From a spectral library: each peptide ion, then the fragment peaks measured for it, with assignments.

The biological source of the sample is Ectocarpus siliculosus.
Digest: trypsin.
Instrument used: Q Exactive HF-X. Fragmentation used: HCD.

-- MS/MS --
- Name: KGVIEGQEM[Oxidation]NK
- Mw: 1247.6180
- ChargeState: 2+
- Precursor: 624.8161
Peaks
mz: 101.1078; I: 0.111; label: a1
mz: 129.1026; I: 0.778; label: y1-18
mz: 130.0865; I: 0.063; label: y1-17
mz: 131.0819; I: 0.034
mz: 147.1133; I: 0.144; label: y1
mz: 159.0770; I: 0.063
mz: 168.1133; I: 0.055; label: b2-18
mz: 169.0977; I: 0.062; label: b2-17
mz: 175.1189; I: 0.069
mz: 183.1496; I: 0.067
mz: 185.1654; I: 0.031
mz: 186.1241; I: 0.119; label: b2
mz: 209.0929; I: 0.050
mz: 226.1190; I: 0.102
mz: 244.1285; I: 0.079; label: y2-17
mz: 257.1981; I: 0.100; label: a3
mz: 261.1557; I: 0.177; label: y2
mz: 267.1828; I: 0.069; label: b3-18
mz: 268.1656; I: 0.070; label: b3-17
mz: 272.1720; I: 0.039
mz: 285.1922; I: 0.266; label: b3
mz: 299.2080; I: 0.033
mz: 302.2671; I: 0.063
mz: 344.1957; I: 0.049; label: y3-64
mz: 370.2804; I: 0.123; label: a4
mz: 381.2492; I: 0.038; label: b4-17
mz: 396.2245; I: 0.057
mz: 398.2762; I: 0.223; label: b4
mz: 408.1908; I: 0.121; label: y3
mz: 499.3217; I: 0.032; label: a5
mz: 519.2229; I: 0.032; label: y4-18
mz: 527.3185; I: 0.132; label: b5
mz: 537.2360; I: 0.064; label: y4
mz: 575.3023; I: 0.035
mz: 584.3088; I: 0.161
mz: 592.8183; I: 1.000; label: p-64^2
mz: 595.0181; I: 0.035
mz: 601.2791; I: 0.036
mz: 607.2991; I: 0.072
mz: 610.2833; I: 0.029
mz: 615.8120; I: 0.119; label: p-18^2
mz: 616.3062; I: 0.209; label: p-17^2
mz: 658.3171; I: 0.097; label: y6-64
mz: 712.4026; I: 0.051; label: b7
mz: 722.3141; I: 0.253; label: y6
mz: 767.3792; I: 0.046
mz: 769.3511; I: 0.035
mz: 787.3580; I: 0.143; label: y7-64
mz: 833.3378; I: 0.048; label: y7-18
mz: 841.4398; I: 0.115; label: b8
mz: 851.3577; I: 0.248; label: y7
mz: 900.4377; I: 0.128; label: y8-64
mz: 924.4767; I: 0.048; label: b9-64
mz: 964.4368; I: 0.217; label: y8
mz: 988.4785; I: 0.054; label: b9
mz: 989.4669; I: 0.034
mz: 1038.5156; I: 0.038; label: b10-64
mz: 1039.5068; I: 0.067
mz: 1056.5376; I: 0.131; label: y10-64
mz: 1063.5000; I: 0.047; label: y9
mz: 1064.5236; I: 0.032
mz: 1102.5194; I: 0.051; label: b10
mz: 1103.5106; I: 0.072; label: y10-17
mz: 1120.5344; I: 0.203; label: y10
Confidence: almost certain

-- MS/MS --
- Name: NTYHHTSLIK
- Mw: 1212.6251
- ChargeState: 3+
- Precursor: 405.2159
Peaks
mz: 84.0815; I: 0.214; label: Imm-K-17
mz: 86.0971; I: 0.314; label: Imm-L/I
mz: 87.0559; I: 0.143; label: a1
mz: 88.0400; I: 0.208
mz: 110.0717; I: 0.274; label: Imm-H
mz: 120.0812; I: 0.037
mz: 123.9891; I: 0.045
mz: 125.9846; I: 0.036
mz: 129.0660; I: 0.038
mz: 129.1025; I: 0.441; label: y1-18
mz: 130.0866; I: 0.276; label: y1-17
mz: 131.0816; I: 0.051
mz: 136.0760; I: 0.174; label: Imm-Y
mz: 143.0818; I: 0.072
mz: 145.0975; I: 0.057
mz: 147.1130; I: 0.323; label: y1
mz: 159.0765; I: 0.034
mz: 160.0429; I: 0.033
mz: 171.0769; I: 0.062
mz: 173.0922; I: 0.030
mz: 175.1195; I: 0.067
mz: 178.0537; I: 0.088
mz: 183.1130; I: 0.030
mz: 188.1031; I: 0.087; label: a2
mz: 192.0147; I: 0.045
mz: 192.9991; I: 0.138
mz: 193.9997; I: 0.058
mz: 194.9949; I: 0.039
mz: 201.1236; I: 0.057
mz: 205.1183; I: 0.027
mz: 210.0255; I: 1.000
mz: 212.0211; I: 0.772
mz: 214.9964; I: 0.030
mz: 215.0226; I: 0.037
mz: 216.0981; I: 0.034; label: b2
mz: 219.1157; I: 0.029
mz: 237.1229; I: 0.089
mz: 246.1276; I: 0.044
mz: 260.1966; I: 0.079; label: y2
mz: 275.1230; I: 0.037
mz: 301.1300; I: 0.085
mz: 349.7137; I: 0.054; label: y6^2
mz: 355.2064; I: 0.052
mz: 364.5259; I: 0.028
mz: 373.8582; I: 0.035
mz: 379.8613; I: 0.066
mz: 393.8683; I: 0.030
mz: 394.1961; I: 0.039
mz: 409.2379; I: 0.033; label: y7-18^2
mz: 418.2435; I: 0.150; label: y7^2
mz: 460.3130; I: 0.039; label: y4
mz: 499.7767; I: 0.043; label: y8^2
mz: 533.2750; I: 0.041
mz: 545.3030; I: 0.045
mz: 546.2885; I: 0.053
mz: 546.7831; I: 0.030
mz: 550.2999; I: 0.042; label: y9^2
mz: 552.3148; I: 0.028
mz: 561.3602; I: 0.070; label: y5
mz: 563.2942; I: 0.031
mz: 580.3105; I: 0.043
mz: 581.3165; I: 0.072
mz: 680.4064; I: 0.034; label: y6-18
mz: 698.4221; I: 0.117; label: y6
Confidence: almost certain

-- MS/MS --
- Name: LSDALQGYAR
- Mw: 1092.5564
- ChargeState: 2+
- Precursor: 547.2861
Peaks
mz: 84.0815; I: 0.426
mz: 86.0971; I: 1.000; label: Imm-L/I
mz: 101.0715; I: 0.090; label: Imm-Q
mz: 102.0556; I: 0.091
mz: 104.0534; I: 0.748
mz: 110.0718; I: 0.735
mz: 120.0813; I: 0.192
mz: 129.1026; I: 0.774
mz: 130.0691; I: 0.358
mz: 130.0864; I: 0.371
mz: 133.0433; I: 0.354
mz: 136.0759; I: 0.443; label: Imm-Y
mz: 143.1182; I: 0.108
mz: 147.1130; I: 0.687
mz: 171.1130; I: 0.130
mz: 173.1288; I: 0.226; label: a2
mz: 175.0902; I: 0.800
mz: 175.1179; I: 0.184; label: y1
mz: 181.0977; I: 0.111
mz: 187.1447; I: 0.088
mz: 199.1089; I: 0.099
mz: 201.1233; I: 0.149; label: b2
mz: 203.0851; I: 0.183
mz: 216.5392; I: 0.136
mz: 235.1449; I: 0.136
mz: 254.1615; I: 0.125
mz: 260.1969; I: 0.422
mz: 270.1085; I: 0.215
mz: 274.1037; I: 0.092; label: internal SDA
mz: 288.1192; I: 0.513
mz: 288.2028; I: 0.155
mz: 316.1507; I: 0.169; label: b3
mz: 341.1283; I: 0.104
mz: 361.2443; I: 0.408
mz: 383.1903; I: 0.130
mz: 387.1869; I: 0.125; label: b4
mz: 458.2992; I: 0.246
mz: 466.2468; I: 0.221; label: y4
mz: 500.2867; I: 0.120
mz: 529.3051; I: 0.197
mz: 567.9819; I: 0.086
mz: 569.6518; I: 0.206
mz: 569.9852; I: 0.099
mz: 570.3212; I: 0.089
mz: 593.3259; I: 0.104
mz: 594.3000; I: 0.328; label: y5
mz: 618.3334; I: 0.127
mz: 662.0453; I: 0.377
mz: 662.3836; I: 0.373
mz: 662.7170; I: 0.236
mz: 666.8818; I: 0.118
mz: 683.9034; I: 0.185
mz: 685.7231; I: 0.119
mz: 686.0600; I: 0.248
mz: 686.3922; I: 0.118
mz: 702.4162; I: 0.360
mz: 707.3868; I: 0.165; label: y6
mz: 716.4173; I: 0.333
mz: 719.4221; I: 0.138
mz: 771.4507; I: 0.100
mz: 778.4243; I: 0.135; label: y7
mz: 784.9472; I: 0.248
mz: 893.4511; I: 0.179; label: y8
mz: 980.4844; I: 0.148; label: y9
Confidence: almost certain